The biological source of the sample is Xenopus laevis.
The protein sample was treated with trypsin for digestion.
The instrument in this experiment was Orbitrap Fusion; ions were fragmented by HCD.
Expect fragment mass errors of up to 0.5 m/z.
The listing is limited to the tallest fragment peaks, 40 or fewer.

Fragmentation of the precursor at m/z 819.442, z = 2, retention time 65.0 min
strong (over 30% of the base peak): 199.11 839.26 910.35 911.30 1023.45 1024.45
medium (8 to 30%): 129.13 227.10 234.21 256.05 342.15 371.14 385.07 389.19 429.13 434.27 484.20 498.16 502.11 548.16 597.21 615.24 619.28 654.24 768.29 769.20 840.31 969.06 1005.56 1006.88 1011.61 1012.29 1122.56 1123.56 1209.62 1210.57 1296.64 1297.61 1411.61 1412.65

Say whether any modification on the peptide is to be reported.
Nope.

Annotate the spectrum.
234.21 (y2 +SK), 434.27 (y4 +SL), 654.24 (y6 +GY), 768.29 (y7 +N), 839.26 (y8 +A), 910.35 (y9 +A), 1023.45 (y10 +I), 1122.56 (y11 +V), 1209.62 (y12 +S), 1296.64 (y13 +S), 1411.61 (y14 +D), 227.10 (b2 +LL), 342.15 (b3 +D), 429.13 (b4 +S), 615.24 (b6 +SV), 498.16 (b5-H2O), 199.11 (a2), 597.21 (y5 or b6-H2O), 769.20 (y7 13C), 840.31 (y8 13C), 911.30 (y9 13C), 1024.45 (y10 13C), 1123.56 (y11 13C), 1210.57 (y12 13C), 1297.61 (y13 13C)

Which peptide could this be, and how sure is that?
LLDSSVIAANGYSLSK [0.99]

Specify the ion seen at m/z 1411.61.
Peak m/z 1411.61 -> y14: the last 14 residues (DSSVIAANGYSLSK), charge 1+.

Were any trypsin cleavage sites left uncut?
None present.

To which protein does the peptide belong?
MGC86501 protein (zpy1.S, Q66IN3), residues 302 to 317; number of other genes with the same peptide: 1.